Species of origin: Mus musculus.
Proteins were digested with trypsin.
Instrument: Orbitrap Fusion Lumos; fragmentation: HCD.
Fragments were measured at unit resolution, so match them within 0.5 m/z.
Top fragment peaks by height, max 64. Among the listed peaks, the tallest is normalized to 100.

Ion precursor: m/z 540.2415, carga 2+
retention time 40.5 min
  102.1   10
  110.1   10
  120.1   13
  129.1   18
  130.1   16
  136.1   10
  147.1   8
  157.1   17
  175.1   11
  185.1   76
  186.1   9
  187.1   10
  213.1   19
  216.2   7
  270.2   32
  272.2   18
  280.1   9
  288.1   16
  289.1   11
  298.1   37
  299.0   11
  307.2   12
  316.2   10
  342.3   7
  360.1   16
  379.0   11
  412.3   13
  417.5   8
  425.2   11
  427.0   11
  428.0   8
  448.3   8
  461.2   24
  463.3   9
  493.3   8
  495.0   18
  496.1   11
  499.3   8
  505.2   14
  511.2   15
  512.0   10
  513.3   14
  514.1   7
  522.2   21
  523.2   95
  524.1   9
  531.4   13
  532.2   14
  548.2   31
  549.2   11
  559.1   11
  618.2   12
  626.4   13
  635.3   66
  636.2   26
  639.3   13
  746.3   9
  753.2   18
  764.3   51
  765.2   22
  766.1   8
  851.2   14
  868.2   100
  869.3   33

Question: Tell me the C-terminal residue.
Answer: Arginine (R).

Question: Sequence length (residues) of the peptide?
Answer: Peptide length = 9 residues.

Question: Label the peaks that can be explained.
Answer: [(102.1, "a1"), (157.1, "y1-H2O"), (175.1, "y1"), (288.1, "a2"), (289.1, "y2"), (298.1, "b2-H2O"), (316.2, "b2"), (342.3, "y3-H2O"), (360.1, "y3"), (427.0, "b3-H2O"), (461.2, "y4"), (531.4, "prec-H2O²⁺"), (532.2, "b4"), (548.2, "y5"), (549.2, "y5 isotope"), (635.3, "y6"), (636.2, "y6 isotope"), (764.3, "y7"), (765.2, "y7 isotope")]

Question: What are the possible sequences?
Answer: EWESSTANR
Est. probability: 99%

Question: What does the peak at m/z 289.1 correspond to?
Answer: The signal at m/z 289.1 corresponds to y2, namely the last 2 residues (NR), charge 1+.

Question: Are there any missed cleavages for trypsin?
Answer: No missed sites.

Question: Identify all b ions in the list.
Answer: b2 and b4.